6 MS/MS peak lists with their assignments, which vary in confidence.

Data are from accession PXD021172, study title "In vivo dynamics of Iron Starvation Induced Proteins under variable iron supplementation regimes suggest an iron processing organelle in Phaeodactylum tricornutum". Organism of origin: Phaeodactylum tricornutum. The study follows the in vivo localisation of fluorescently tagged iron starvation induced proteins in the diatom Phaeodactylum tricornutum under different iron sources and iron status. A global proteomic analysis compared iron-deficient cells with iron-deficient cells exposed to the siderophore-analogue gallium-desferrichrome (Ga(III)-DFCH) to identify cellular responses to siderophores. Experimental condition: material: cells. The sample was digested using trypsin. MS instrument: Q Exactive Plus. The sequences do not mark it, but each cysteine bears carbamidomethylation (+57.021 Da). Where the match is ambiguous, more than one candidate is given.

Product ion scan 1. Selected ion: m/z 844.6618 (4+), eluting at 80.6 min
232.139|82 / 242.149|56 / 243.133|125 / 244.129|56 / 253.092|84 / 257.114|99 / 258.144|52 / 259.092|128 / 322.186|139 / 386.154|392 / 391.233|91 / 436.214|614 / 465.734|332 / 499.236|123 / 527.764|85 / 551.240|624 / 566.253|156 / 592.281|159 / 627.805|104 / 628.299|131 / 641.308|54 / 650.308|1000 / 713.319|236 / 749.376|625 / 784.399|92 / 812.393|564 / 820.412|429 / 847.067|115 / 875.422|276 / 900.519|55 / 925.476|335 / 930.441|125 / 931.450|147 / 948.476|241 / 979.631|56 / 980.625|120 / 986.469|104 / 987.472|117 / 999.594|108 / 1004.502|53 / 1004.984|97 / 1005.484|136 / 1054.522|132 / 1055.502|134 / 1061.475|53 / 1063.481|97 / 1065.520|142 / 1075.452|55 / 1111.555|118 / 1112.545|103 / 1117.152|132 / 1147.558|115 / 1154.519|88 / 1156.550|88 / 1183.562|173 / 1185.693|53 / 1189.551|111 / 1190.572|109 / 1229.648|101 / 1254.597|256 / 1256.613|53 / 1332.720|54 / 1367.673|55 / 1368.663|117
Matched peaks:
* 436.214 = y4
* 551.240 = y5
* 650.308 = y6
* 749.376 = y7
* 820.412 = y8
* 948.476 = y9
* 1368.663 = y13
* 1004.984 = y19++
* 322.186 = b3
* 566.253 = b5
* 713.319 = b6
* 812.393 = b7
* 925.476 = b8
* 1054.522 = b9
* 527.764 = b9++
* 1183.562 = b10
* 592.281 = b10++
* 1254.597 = b11
* 627.805 = b11++
* 1367.673 = b12
* 1004.502 = b18++
* 931.450 = y9-NH3
* 465.734 = y9-H2O++
* 930.441 = y18-H2O++
* 784.399 = a7
* 243.133 = internal IE
* 253.092 = internal HD
* 259.092 = internal EE
* 1005.484 = y19++ 13C
ID: AIHDEFVIEEALMTTVHAM(ox)TATQAVVDSSSR - 75%; AIHDEFVIEEALM(ox)TTVHAMTATQAVVDSSSR - 20%
The peaks do not settle the modification site.

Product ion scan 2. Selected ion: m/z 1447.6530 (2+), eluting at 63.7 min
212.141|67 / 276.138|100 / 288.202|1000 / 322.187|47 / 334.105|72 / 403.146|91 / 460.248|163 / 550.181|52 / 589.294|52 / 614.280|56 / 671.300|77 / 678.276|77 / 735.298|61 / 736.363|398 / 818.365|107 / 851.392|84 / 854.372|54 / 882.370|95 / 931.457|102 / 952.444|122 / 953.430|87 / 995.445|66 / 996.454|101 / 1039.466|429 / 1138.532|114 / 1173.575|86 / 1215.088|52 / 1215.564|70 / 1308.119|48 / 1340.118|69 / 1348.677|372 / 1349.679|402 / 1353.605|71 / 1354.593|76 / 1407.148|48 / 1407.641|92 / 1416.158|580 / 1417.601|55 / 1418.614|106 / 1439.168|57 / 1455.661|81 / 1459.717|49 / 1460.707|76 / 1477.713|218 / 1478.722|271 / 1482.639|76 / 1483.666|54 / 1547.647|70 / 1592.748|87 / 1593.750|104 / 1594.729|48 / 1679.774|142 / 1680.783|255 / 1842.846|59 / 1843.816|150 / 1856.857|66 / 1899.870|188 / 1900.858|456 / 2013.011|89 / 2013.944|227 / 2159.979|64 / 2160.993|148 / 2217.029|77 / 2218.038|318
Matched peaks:
* 288.202 = y2
* 460.248 = y4
* 589.294 = y5
* 736.363 = y6
* 851.392 = y7
* 952.444 = y8
* 1039.466 = y9
* 1138.532 = y10
* 1348.677 = y12
* 1477.713 = y13
* 1592.748 = y14
* 1679.774 = y15
* 1842.846 = y16
* 1899.870 = y17
* 2217.029 = y20
* 403.146 = b4
* 550.181 = b5
* 678.276 = b6
* 735.298 = b7
* 882.370 = b8
* 995.445 = b9
* 1417.601 = b13
* 1459.717 = y13-H2O
* 1460.707 = y13-NH3
* 614.280 = b6-CH4SO
* 671.300 = b7-CH4SO
* 818.365 = b8-CH4SO
* 931.457 = b9-CH4SO
* 1482.639 = b14-CH4SO
* 854.372 = a8
* 276.138 = internal M(ox)K
* 334.105 = internal GEM(ox)
* 1349.679 = y12 13C
* 1478.722 = y13 13C
* 1593.750 = y14 13C
* 1680.783 = y15 13C
ID: SEGEM(ox)KGFLGYSDEPLVSTDFEGDLR - 99%
Matched intensity: 63%; Cleavages seen: 19 of 25

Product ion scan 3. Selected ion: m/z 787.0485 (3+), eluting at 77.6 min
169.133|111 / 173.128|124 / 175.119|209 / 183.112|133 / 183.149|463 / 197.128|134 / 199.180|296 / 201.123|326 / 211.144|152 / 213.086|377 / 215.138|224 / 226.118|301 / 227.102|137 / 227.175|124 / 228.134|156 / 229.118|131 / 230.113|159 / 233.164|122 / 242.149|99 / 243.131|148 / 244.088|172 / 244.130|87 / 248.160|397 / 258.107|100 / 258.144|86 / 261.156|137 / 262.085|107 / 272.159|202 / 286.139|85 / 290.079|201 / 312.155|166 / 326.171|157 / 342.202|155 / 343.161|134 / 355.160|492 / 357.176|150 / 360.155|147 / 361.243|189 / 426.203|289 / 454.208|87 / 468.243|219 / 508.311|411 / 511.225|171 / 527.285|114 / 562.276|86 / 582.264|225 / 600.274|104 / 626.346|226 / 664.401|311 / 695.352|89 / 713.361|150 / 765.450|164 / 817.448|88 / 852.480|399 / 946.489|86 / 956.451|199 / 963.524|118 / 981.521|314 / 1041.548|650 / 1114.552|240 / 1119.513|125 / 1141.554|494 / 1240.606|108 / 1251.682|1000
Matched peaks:
* 248.160 = y2
* 361.243 = y3
* 508.311 = y4
* 664.401 = y6
* 765.450 = y7
* 852.480 = y8
* 981.521 = y9
* 1141.554 = y10
* 1240.606 = y11
* 229.118 = b2
* 286.139 = b3
* 600.274 = b6
* 713.361 = b7
* 956.451 = b10
* 1119.513 = b11
* 963.524 = y9-H2O
* 562.276 = y10-H2O++
* 454.208 = b4-H2O
* 511.225 = b5-H2O
* 582.264 = b6-H2O
* 695.352 = b7-H2O
* 201.123 = a2
* 258.144 = a3
* 242.149 = internal GAL
* 357.176 = internal LGAD
ID: EVGWGALGADYVCESTGVFLTK - 99%
Matched intensity: 37%; Cleavages seen: 14 of 21

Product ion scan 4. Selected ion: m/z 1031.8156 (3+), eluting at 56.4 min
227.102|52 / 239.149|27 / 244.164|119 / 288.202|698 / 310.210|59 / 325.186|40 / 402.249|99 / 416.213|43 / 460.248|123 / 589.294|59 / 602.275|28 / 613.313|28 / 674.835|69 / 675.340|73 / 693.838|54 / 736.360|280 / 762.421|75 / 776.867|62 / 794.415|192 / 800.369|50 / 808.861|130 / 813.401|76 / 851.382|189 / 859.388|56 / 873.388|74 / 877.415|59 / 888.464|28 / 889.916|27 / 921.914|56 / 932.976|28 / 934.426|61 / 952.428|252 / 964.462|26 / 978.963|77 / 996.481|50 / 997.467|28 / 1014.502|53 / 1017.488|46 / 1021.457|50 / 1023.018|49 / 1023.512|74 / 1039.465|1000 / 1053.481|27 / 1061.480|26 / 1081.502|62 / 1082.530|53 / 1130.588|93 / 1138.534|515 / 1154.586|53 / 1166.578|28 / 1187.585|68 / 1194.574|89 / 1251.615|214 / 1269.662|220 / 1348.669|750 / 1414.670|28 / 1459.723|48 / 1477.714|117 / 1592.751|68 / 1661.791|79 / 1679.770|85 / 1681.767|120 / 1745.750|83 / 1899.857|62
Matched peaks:
* 288.202 = y2
* 460.248 = y4
* 589.294 = y5
* 736.360 = y6
* 851.382 = y7
* 952.428 = y8
* 1039.465 = y9
* 1138.534 = y10
* 1348.669 = y12
* 674.835 = y12++
* 1477.714 = y13
* 1592.751 = y14
* 1679.770 = y15
* 1899.857 = y17
* 416.213 = b4
* 602.275 = b6
* 877.415 = b8
* 934.426 = b9
* 1081.502 = b10
* 1194.574 = b11
* 1251.615 = b12
* 1414.670 = b13
* 808.861 = b15++
* 1745.750 = b16
* 873.388 = b16++
* 921.914 = b17++
* 1021.457 = y9-H2O
* 1459.723 = y13-H2O
* 859.388 = b8-H2O
* 1130.588 = b11-CH4SO
* 1681.767 = b16-CH4SO
* 1166.578 = a11
* 227.102 = internal EP
* 310.210 = internal PLV
* 613.313 = internal PLVSTD
* 675.340 = y12++ 13C
ID: AKSEGEM(ox)KGFLGYSDEPLVSTDFEGDLR - 99%
Matched intensity: 76%; Cleavages seen: 20 of 27

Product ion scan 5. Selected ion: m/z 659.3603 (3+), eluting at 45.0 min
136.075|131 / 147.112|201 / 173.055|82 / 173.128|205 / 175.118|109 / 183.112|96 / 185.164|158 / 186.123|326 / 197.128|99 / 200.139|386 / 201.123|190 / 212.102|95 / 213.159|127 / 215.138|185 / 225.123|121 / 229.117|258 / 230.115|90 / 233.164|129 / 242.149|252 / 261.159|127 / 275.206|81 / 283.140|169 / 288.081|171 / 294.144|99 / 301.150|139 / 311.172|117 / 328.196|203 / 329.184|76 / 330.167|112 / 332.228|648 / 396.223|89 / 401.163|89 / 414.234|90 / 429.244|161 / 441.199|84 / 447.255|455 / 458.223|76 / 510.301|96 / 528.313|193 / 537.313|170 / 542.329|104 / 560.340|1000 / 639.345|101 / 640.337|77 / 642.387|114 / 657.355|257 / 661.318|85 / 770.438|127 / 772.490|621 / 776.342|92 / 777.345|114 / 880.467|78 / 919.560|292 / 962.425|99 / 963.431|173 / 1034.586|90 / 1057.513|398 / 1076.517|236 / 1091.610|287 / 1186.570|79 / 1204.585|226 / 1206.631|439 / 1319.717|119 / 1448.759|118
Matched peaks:
* 147.112 = y1
* 275.206 = y2
* 332.228 = y3
* 447.255 = y4
* 560.340 = y5
* 772.490 = y7
* 919.560 = y8
* 1034.586 = y9
* 1091.610 = y10
* 1206.631 = y11
* 1319.717 = y12
* 1448.759 = y13
* 200.139 = b2
* 328.196 = b3
* 429.244 = b4
* 528.313 = b5
* 657.355 = b6
* 329.184 = b6++
* 770.438 = b7
* 1057.513 = b10
* 1204.585 = b11
* 542.329 = y5-H2O
* 183.112 = b2-NH3
* 311.172 = b3-NH3
* 510.301 = b5-H2O
* 639.345 = b6-H2O
* 1186.570 = b11-H2O
* 173.055 = internal DG
* 173.128 = internal TV-CO
* 185.164 = internal LV-CO
* 186.123 = internal GK
* 201.123 = internal TV
* 212.102 = internal QT-H2O
* 213.159 = internal LV
* 229.117 = internal VE
* 230.115 = internal QT
* 233.164 = internal FL-CO
* 261.159 = internal FL
* 288.081 = internal DGD
* 301.150 = internal DGK
* 330.167 = internal TVE
* 401.163 = internal IDGD
* 414.234 = internal LDGK
* 458.223 = internal QTVE
ID: AKQTVEIDGDFLVLDGKK - 99%
Matched intensity: 79%; Cleavages seen: 15 of 17

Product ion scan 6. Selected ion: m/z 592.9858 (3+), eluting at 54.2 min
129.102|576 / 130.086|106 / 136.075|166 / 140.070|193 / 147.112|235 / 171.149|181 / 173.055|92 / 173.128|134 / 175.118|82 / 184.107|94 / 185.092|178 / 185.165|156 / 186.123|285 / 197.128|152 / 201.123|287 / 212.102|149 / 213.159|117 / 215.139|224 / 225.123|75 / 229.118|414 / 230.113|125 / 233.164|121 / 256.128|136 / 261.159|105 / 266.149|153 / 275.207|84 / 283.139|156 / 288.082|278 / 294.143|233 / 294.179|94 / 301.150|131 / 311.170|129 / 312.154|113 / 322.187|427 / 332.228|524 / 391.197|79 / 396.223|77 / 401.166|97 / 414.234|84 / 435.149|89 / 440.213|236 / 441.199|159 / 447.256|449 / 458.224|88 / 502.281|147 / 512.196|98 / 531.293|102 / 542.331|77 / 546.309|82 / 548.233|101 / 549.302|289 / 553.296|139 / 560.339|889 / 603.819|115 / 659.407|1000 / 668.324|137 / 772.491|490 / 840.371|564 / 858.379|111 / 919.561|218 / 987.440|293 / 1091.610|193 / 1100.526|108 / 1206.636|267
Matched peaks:
* 147.112 = y1
* 275.207 = y2
* 332.228 = y3
* 447.256 = y4
* 560.339 = y5
* 659.407 = y6
* 772.491 = y7
* 919.561 = y8
* 1091.610 = y10
* 546.309 = y10++
* 1206.636 = y11
* 603.819 = y11++
* 230.113 = b2
* 458.224 = b4
* 858.379 = b8
* 129.102 = y1-H2O
* 130.086 = y1-NH3
* 542.331 = y5-H2O
* 212.102 = b2-H2O
* 311.170 = b3-H2O
* 312.154 = b3-NH3
* 440.213 = b4-H2O
* 441.199 = b4-NH3
* 553.296 = b5-H2O
* 668.324 = b6-H2O
* 840.371 = b8-H2O
* 987.440 = b9-H2O
* 1100.526 = b10-H2O
* 173.055 = internal DG
* 173.128 = internal TV-CO
* 185.165 = internal LV-CO
* 186.123 = internal GK
* 201.123 = internal TV
* 213.159 = internal LV
* 229.118 = internal VE
* 233.164 = internal FL-CO
* 261.159 = internal FL
* 288.082 = internal DGD
* 301.150 = internal DGK
* 401.166 = internal IDGD
* 414.234 = internal LDGK
* 435.149 = internal DGDF
ID: QTVEIDGDFLVLDGKK - 99%
Matched intensity: 74%; Cleavages seen: 12 of 15